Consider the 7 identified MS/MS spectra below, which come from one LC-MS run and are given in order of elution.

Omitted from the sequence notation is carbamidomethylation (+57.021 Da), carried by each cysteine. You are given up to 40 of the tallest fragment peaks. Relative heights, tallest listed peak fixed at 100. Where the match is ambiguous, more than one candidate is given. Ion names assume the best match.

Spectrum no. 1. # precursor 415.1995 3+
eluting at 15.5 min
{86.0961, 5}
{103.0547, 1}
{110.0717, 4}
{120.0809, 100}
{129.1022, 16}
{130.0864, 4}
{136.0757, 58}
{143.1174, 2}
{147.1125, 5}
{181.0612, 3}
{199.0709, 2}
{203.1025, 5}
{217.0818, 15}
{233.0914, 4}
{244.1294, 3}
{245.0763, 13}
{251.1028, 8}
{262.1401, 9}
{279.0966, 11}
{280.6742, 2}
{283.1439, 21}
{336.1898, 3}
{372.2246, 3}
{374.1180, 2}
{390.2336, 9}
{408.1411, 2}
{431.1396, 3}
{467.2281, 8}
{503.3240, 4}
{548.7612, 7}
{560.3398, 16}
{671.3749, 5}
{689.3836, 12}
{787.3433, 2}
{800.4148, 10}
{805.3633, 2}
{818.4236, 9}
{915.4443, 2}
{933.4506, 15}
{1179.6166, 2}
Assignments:
| m/z | ion |
|---|---|
| 147.1125 | y1 |
| 262.1401 | y2 |
| 390.2336 | y3 |
| 503.3240 | y4 |
| 560.3398 | y5 |
| 280.6742 | y5(2+) |
| 689.3836 | y6 |
| 818.4236 | y7 |
| 933.4506 | y8 |
| 467.2281 | y8(2+) |
| 548.7612 | y9(2+) |
| 129.1022 | y1-H2O |
| 130.0864 | y1-NH3 |
| 244.1294 | y2-H2O |
| 372.2246 | y3-H2O |
| 671.3749 | y6-H2O |
| 336.1898 | y6-H2O(2+) |
| 800.4148 | y7-H2O |
| 915.4443 | y8-H2O |
| 283.1439 | a2 |
| 217.0818 | int DE-CO |
| 245.0763 | int DE |
| 251.1028 | int YD-CO |
| 279.0966 | int YD |
| 374.1180 | int DEE |
| 408.1411 | int YDE |
| 431.1396 | int DEEG |
| 86.0961 | imm. L/I |
| 120.0809 | imm. F |
| 136.0757 | imm. Y |
Proposed sequence: FYDEEGIKDK (secure)
Matched intensity: 94%
Protein: nicotinate phosphoribosyltransferase (SMACR_01330, A0A8S8ZW58)

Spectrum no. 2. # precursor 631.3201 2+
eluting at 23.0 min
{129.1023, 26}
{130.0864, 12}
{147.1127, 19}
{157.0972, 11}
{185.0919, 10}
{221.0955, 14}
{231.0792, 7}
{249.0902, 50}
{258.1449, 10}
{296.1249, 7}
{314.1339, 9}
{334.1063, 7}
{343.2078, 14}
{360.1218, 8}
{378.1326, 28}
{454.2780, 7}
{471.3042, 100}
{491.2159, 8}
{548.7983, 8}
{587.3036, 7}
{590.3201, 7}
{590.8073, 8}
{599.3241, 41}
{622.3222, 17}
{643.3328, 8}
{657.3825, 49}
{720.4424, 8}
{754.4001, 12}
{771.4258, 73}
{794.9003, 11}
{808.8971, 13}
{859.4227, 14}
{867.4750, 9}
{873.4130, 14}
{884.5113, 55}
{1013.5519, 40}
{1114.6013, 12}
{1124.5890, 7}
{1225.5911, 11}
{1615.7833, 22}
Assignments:
| m/z | ion |
|---|---|
| 147.1127 | y1 |
| 471.3042 | y4 |
| 657.3825 | y5 |
| 771.4258 | y6 |
| 884.5113 | y7 |
| 1013.5519 | y8 |
| 1114.6013 | y9 |
| 249.0902 | b2 |
| 378.1326 | b3 |
| 491.2159 | b4 |
| 129.1023 | y1-H2O |
| 130.0864 | y1-NH3 |
| 454.2780 | y4-NH3 |
| 754.4001 | y6-NH3 |
| 867.4750 | y7-NH3 |
| 548.7983 | y9-H2O(2+) |
| 185.0919 | b2-CH4SO |
| 231.0792 | b2-H2O |
| 314.1339 | b3-CH4SO |
| 360.1218 | b3-H2O |
| 221.0955 | a2 |
| 599.3241 | precursor-CH4SO(2+) |
| 622.3222 | precursor-H2O(2+) |
Proposed sequence: M[+15.9949]TELNWPARK (secure)
Matched intensity: 77%
Protein: Glycosyl transferase family 1 domain-containing protein (SMACR_05699, A0A8S8ZNX9)

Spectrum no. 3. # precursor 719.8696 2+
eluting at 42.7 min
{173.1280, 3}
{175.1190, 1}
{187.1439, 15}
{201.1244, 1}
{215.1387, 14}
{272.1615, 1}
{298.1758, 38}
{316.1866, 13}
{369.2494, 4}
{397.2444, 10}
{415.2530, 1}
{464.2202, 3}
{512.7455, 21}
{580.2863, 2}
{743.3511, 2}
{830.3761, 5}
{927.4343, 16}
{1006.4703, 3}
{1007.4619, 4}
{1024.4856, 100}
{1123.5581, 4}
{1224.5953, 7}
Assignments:
| m/z | ion |
|---|---|
| 175.1190 | y1 |
| 580.2863 | y5 |
| 743.3511 | y6 |
| 830.3761 | y7 |
| 927.4343 | y8 |
| 464.2202 | y8(2+) |
| 1024.4856 | y9 |
| 512.7455 | y9(2+) |
| 1123.5581 | y10 |
| 1224.5953 | y11 |
| 215.1387 | b2 |
| 316.1866 | b3 |
| 415.2530 | b4 |
| 1006.4703 | y9-H2O |
| 1007.4619 | y9-NH3 |
| 298.1758 | b3-H2O |
| 397.2444 | b4-H2O |
| 187.1439 | a2 |
| 173.1280 | int TV-CO |
| 201.1244 | int TV |
Proposed sequence: TLTVPPSYGYGQR (secure)
Matched intensity: 98%
Protein: peptidylprolyl isomerase (SMACR_07387, A0A8S8ZNB5)

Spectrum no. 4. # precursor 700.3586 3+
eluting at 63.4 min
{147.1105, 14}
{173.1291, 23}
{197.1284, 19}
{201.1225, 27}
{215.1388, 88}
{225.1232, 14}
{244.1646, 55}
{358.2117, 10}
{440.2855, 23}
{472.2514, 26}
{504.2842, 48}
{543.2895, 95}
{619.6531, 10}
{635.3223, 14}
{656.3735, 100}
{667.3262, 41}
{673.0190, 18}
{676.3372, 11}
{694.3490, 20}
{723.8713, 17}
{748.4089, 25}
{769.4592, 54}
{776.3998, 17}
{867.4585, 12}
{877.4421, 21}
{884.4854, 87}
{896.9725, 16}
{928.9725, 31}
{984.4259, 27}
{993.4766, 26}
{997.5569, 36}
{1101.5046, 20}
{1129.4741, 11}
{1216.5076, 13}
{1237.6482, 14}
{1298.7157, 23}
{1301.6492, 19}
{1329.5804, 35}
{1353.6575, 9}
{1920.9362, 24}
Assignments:
| m/z | ion |
|---|---|
| 147.1105 | y1 |
| 504.2842 | y4 |
| 635.3223 | y5 |
| 748.4089 | y6 |
| 877.4421 | y7 |
| 1301.6492 | y11 |
| 776.3998 | y13(2+) |
| 928.9725 | y16(2+) |
| 619.6531 | y16(3+) |
| 543.2895 | b10(2+) |
| 676.3372 | b12(2+) |
| 440.2855 | y4-CH4SO |
| 896.9725 | y16-CH4SO(2+) |
| 225.1232 | b2-H2O |
| 667.3262 | b6-H2O |
| 723.8713 | b13-H2O(2+) |
| 215.1388 | a2 |
| 694.3490 | precursor-H2O(3+) |
Proposed sequence: EIGFTHISLSHELMPM[+15.9949]IK (secure)
Matched intensity: 44%
Protein: 5-oxoprolinase (SMACR_03136, A0A8S8ZXX1)
Likely also present: ISM[+15.9949]EDAHTTVLDLLANNPK (3+), giving b2 201.1225, y2 244.1646, y4 472.2514, y6 656.3735, y7 769.4592, y8 884.4854

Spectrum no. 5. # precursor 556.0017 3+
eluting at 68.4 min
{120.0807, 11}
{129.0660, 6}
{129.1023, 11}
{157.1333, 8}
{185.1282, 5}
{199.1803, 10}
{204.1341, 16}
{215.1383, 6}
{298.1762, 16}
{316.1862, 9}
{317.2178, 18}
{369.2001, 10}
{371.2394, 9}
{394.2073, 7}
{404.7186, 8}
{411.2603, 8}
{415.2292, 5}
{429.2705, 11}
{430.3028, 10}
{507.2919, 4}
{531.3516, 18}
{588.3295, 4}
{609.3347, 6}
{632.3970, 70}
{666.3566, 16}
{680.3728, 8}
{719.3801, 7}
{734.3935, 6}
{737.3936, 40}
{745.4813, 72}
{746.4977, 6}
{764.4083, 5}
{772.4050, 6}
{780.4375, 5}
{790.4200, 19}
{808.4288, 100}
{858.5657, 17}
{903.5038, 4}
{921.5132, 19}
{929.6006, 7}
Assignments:
| m/z | ion |
|---|---|
| 204.1341 | y2 |
| 317.2178 | y3 |
| 430.3028 | y4 |
| 531.3516 | y5 |
| 632.3970 | y6 |
| 745.4813 | y7 |
| 858.5657 | y8 |
| 929.6006 | y9 |
| 129.0660 | b2 |
| 415.2292 | b5 |
| 609.3347 | b7 |
| 666.3566 | b8 |
| 737.3936 | b9 |
| 369.2001 | b9(2+) |
| 808.4288 | b10 |
| 404.7186 | b10(2+) |
| 921.5132 | b11 |
| 129.1023 | y1-H2O |
| 719.3801 | b9-H2O |
| 790.4200 | b10-H2O |
| 903.5038 | b11-H2O |
| 780.4375 | a10 |
| 157.1333 | int AI-CO |
| 185.1282 | int AI |
| 215.1383 | int IT |
| 298.1762 | int ITT-H2O |
| 316.1862 | int ITT |
| 394.2073 | int PPGAA |
| 429.2705 | int IITT |
| 507.2919 | int PPGAAI |
Proposed sequence: GAGKTPPGAAIITTLLGK (secure)
Matched intensity: 88%
Protein: Fumarate reductase (SMACR_07424, A0A8S8ZMB7)

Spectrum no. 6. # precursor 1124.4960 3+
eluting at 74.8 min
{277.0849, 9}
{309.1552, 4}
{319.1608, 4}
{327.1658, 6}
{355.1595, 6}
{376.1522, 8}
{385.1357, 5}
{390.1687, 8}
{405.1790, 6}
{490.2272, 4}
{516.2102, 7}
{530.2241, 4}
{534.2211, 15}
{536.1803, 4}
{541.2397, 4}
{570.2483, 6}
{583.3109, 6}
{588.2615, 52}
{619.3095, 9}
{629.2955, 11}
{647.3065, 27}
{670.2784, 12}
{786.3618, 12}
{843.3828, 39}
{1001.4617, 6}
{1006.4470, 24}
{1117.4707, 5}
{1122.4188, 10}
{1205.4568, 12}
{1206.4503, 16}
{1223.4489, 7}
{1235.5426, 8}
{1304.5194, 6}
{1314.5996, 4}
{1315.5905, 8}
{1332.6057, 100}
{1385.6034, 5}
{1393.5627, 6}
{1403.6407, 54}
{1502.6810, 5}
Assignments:
| m/z | ion |
|---|---|
| 319.1608 | y3 |
| 588.2615 | y6 |
| 786.3618 | y8 |
| 843.3828 | y9 |
| 1006.4470 | y10 |
| 1235.5426 | y12 |
| 1332.6057 | y13 |
| 1403.6407 | y14 |
| 405.1790 | b4 |
| 534.2211 | b5 |
| 647.3065 | b6 |
| 1001.4617 | b9 |
| 570.2483 | y6-H2O |
| 1117.4707 | y11-NH3 |
| 1314.5996 | y13-H2O |
| 516.2102 | b5-H2O |
| 583.3109 | b6-CH4SO |
| 629.2955 | b6-H2O |
| 619.3095 | a6 |
| 277.0849 | int M[+15.9949]E |
| 309.1552 | int PTQ-H2O |
| 327.1658 | int PTQ |
| 355.1595 | int PEQ |
| 376.1522 | int VM[+15.9949]E |
| 385.1357 | int PGDD |
| 390.1687 | int M[+15.9949]EL |
| 490.2272 | int PTQY |
| 541.2397 | int PEQW |
| 670.2784 | int PEQWE |
Proposed sequence: SAVM[+15.9949]ELPEQWECYETVAPTQYGPTPGDDGK (probable)
Matched intensity: 85%
Protein: CENP-V/GFA domain-containing protein (SMACR_01049, A0A8S8ZWY5)

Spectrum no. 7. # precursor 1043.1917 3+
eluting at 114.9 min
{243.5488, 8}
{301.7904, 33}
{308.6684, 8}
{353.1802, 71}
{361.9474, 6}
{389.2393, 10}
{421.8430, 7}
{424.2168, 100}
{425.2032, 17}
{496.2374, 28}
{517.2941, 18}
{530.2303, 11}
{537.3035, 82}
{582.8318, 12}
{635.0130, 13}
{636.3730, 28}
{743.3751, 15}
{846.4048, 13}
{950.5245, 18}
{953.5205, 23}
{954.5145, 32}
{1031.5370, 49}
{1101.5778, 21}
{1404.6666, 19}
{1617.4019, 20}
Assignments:
| m/z | ion |
|---|---|
| 389.2393 | y3 |
| 517.2941 | y5 |
| 1031.5370 | y10 |
| 353.1802 | b3 |
| 424.2168 | b4 |
| 537.3035 | b5 |
| 636.3730 | b6 |
| 950.5245 | b9 |
Proposed sequence: [-17.0265]-QIQALVTNVQLAMSNSASEQGQTDLGALEK (probable)
Matched intensity: 57%
Protein: COP9 signalosome complex subunit 6 (SMACR_07365, A0A8S8ZQD8)

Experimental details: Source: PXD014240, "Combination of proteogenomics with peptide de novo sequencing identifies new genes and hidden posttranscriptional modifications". The sample comes from Sordaria macrospora. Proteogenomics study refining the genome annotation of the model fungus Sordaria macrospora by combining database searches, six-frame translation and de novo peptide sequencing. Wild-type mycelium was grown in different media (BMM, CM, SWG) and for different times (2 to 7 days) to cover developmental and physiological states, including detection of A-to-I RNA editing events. The sample: strain: R19027 (wild type); genotype: wild type; genome: PRJNA391581; material: mycelium; time: 7 days; medium: BMM liquid medium; method: trypsin digestion, pH 8. Proteins were proteolysed with trypsin.